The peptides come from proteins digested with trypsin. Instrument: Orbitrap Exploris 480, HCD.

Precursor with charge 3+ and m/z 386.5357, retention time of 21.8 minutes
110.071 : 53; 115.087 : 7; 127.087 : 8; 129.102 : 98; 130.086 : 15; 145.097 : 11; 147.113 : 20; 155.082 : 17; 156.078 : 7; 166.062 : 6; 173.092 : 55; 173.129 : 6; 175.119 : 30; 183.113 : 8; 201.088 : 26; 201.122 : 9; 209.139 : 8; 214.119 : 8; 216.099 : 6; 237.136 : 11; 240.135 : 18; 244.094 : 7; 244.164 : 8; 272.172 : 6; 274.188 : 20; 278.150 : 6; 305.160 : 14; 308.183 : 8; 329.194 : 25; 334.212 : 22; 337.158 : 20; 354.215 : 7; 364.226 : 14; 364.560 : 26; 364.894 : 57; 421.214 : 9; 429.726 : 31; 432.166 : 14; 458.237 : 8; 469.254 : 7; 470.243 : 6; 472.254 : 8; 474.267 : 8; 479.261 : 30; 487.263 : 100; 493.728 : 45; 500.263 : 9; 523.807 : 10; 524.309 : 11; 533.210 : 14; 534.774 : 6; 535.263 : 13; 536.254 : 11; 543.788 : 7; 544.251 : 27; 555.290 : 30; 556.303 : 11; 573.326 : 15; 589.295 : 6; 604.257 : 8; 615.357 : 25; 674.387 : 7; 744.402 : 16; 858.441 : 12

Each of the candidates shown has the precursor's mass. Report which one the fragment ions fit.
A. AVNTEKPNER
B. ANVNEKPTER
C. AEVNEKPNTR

C fits best.

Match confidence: firm
Assigned peaks:
y4	487.263
a2	173.092
y7++	429.726
y1	175.119
y8++	479.261
b2	201.088
y5	615.357
y6	744.402
y7	858.441
y7-NH3++	421.214
y5++	308.183
y4-H2O	469.254
y9++	543.788
y9-H2O++	534.774